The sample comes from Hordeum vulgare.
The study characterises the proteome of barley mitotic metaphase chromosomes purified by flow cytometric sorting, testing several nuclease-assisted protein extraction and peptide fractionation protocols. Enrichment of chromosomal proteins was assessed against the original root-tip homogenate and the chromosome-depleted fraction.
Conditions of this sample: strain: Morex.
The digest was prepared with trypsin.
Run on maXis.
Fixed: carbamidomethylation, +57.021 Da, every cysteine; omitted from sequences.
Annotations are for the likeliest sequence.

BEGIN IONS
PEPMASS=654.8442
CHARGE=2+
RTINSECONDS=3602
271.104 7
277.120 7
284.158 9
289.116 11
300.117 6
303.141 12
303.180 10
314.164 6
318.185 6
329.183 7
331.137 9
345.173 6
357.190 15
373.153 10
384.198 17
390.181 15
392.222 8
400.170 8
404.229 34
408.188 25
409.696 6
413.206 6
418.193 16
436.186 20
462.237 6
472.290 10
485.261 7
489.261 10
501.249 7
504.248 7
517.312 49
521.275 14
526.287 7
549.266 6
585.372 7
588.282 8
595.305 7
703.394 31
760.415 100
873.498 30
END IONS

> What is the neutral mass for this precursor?
Subtract 1.00728 from the m/z and multiply the result by 2: 1307.674 Da.

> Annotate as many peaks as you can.
760.415 y7
517.312 y5
404.229 y4
703.394 y6
873.498 y8
408.188 a5
436.186 b5
521.275 a6
289.116 b4
303.180 y3
588.282 b7-H2O
271.104 b4-H2O
549.266 b6
318.185 int. GFL

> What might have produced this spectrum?
SSGGFLGWLTGAR
Estimated confidence: 99%